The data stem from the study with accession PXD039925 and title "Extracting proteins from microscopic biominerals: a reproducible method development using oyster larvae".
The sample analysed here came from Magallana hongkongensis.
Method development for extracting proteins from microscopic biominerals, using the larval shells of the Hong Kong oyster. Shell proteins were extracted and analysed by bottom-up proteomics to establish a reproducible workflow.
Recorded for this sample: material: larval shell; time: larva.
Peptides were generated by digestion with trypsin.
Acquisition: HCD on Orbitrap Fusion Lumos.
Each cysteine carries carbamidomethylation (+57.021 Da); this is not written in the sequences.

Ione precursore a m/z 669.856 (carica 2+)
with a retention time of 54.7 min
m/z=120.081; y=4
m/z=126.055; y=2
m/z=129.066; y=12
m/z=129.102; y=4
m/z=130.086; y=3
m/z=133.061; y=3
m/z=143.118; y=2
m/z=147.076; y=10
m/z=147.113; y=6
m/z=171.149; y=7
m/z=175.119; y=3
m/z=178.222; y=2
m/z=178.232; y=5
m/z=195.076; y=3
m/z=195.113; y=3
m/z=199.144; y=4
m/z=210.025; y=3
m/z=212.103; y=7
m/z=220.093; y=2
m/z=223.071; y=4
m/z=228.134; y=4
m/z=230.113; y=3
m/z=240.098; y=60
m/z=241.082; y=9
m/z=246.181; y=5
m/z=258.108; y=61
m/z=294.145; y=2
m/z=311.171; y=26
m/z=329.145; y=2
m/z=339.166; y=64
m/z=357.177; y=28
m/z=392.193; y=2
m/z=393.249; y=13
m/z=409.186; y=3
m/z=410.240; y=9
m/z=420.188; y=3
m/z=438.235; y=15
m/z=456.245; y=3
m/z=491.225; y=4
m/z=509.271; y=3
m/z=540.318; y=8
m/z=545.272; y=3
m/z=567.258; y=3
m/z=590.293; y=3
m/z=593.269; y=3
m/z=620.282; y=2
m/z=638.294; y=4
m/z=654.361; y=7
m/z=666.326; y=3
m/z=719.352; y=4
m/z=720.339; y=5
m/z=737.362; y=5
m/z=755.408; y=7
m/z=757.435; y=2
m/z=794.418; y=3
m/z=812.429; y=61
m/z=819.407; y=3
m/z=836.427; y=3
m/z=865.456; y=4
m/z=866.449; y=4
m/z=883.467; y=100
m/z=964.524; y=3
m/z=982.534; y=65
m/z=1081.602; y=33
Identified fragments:
- y1+, 147.113
- y2+, 246.181
- y3+, 393.249
- y4+, 540.318
- y5+, 654.361
- y6+, 755.408
- y7+, 812.429
- y8+, 883.467
- y9+, 982.534
- y10+, 1081.602
- b2+, 258.108
- b3+, 357.177
- b4+, 456.245
- y1-H2O+, 129.102
- y1-NH3+, 130.086
- y7-H2O+, 794.418
- y8-H2O+, 865.456
- y9-H2O+, 964.524
- b2-H2O+, 240.098
- b2-NH3+, 241.082
- b3-H2O+, 339.166
- b4-H2O+, 438.235
- b5-H2O+, 509.271
- a2+, 230.113
- AG internal, 129.066
- VV-CO internal, 171.149
- VV internal, 199.144
- QV internal, 228.134
- NFF internal, 409.186
- GTNF internal, 420.188
- F immonium, 120.081
What it could be: {"EQVVAGTNFFVK": 0.99}
Modified residues: none
Molecular formula: C62H95N15O18
Calculated monoisotopic mass: 1337.6980 Da
Bond coverage: 10 of 11
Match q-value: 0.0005